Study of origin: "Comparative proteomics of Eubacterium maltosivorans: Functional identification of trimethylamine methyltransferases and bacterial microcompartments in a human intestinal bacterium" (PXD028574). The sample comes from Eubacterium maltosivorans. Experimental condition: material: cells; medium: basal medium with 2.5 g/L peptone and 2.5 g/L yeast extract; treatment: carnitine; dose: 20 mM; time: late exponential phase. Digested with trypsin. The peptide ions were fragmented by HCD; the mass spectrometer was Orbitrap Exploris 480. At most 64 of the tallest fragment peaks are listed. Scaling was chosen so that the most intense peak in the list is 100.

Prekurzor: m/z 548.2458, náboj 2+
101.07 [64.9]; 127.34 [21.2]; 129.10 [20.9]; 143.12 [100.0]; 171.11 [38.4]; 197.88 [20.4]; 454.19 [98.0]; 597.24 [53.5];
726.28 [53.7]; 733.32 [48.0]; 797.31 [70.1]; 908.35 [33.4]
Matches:
#1 GLQAEGMM(ox)DK [50%]
#2 GLQAEGM(ox)MDK [40%]
Protein's organism: Eubacterium maltosivorans | Precursor neutral mass: 1094.477 Da
Fragment matches, taking the likeliest candidate:
101.07: Q immonium
129.10: y1-H2O
143.12: a2
171.11: b2
454.19: y8-H2O 2+
597.24: y5
726.28: y6
733.32: y7-CH4SO
797.31: y7
908.35: y8-NH3